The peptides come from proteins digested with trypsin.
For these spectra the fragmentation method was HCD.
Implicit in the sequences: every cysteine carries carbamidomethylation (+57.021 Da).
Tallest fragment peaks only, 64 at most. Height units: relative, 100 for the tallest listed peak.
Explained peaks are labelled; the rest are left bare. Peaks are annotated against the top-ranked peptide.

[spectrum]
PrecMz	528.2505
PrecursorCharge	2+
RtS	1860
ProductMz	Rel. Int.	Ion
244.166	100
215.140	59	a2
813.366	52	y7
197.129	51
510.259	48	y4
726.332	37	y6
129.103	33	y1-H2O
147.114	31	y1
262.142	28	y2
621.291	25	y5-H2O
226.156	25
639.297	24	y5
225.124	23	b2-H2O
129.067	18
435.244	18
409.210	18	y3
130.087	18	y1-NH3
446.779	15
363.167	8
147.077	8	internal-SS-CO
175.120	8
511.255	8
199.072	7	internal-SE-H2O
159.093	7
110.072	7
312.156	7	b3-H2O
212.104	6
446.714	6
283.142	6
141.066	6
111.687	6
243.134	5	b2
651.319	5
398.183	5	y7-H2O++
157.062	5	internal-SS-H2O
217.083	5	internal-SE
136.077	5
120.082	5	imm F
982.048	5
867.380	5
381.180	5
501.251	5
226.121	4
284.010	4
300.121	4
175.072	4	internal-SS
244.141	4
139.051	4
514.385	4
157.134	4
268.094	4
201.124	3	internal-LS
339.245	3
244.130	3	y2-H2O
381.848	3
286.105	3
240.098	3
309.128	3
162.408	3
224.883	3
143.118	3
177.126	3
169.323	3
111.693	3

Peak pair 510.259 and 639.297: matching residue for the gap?
The separation is 129.038, consistent with glutamate (E) at residue mass 129.043.

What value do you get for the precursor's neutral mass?
1054.486 Da, i.e. (m/z − 1.00728) × 2.

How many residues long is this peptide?
Length: 9 residues.

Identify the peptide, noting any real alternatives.
ELSSETFDK (confidence 99%)

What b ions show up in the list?
b2.

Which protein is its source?
Zinc finger CCHC domain-containing protein 2 (ZCCHC2, Q9C0B9), residues 404 to 412.